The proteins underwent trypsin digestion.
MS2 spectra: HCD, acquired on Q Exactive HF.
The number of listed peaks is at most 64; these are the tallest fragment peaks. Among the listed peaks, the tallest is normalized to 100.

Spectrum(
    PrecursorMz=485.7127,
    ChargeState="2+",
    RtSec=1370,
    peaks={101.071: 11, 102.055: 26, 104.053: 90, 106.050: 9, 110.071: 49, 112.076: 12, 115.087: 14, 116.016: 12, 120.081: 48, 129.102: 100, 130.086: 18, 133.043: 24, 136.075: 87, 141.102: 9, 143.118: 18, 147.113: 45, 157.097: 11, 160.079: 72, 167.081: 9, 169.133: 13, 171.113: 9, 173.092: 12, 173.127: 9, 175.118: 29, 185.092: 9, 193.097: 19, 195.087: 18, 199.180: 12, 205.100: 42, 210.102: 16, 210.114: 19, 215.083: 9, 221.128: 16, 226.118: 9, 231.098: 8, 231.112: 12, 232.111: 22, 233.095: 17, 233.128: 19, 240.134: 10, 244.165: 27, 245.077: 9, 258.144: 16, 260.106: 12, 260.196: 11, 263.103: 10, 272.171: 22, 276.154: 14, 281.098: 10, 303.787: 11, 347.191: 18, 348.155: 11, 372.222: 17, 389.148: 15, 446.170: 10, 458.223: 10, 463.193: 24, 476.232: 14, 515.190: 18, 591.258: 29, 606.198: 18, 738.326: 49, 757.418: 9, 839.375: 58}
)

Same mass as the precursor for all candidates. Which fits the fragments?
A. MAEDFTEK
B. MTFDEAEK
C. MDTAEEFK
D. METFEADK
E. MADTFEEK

B, namely MTFDEAEK. The b and y ion matches total 3 for A, 8 for B, 2 for C, 2 for D and 3 for E.

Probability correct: 0.99
Ion assignments:
  129.102 y1-H2O
  104.053 imm. M
  839.375 y7
  738.326 y6
  120.081 imm. F
  147.113 y1
  205.100 a2
  591.258 y5
  102.055 imm. E
  130.086 y1-NH3
  347.191 y3
  233.095 b2
  258.144 y2-H2O
  476.232 y4
  276.154 y2
  458.223 y4-H2O
  215.083 b2-H2O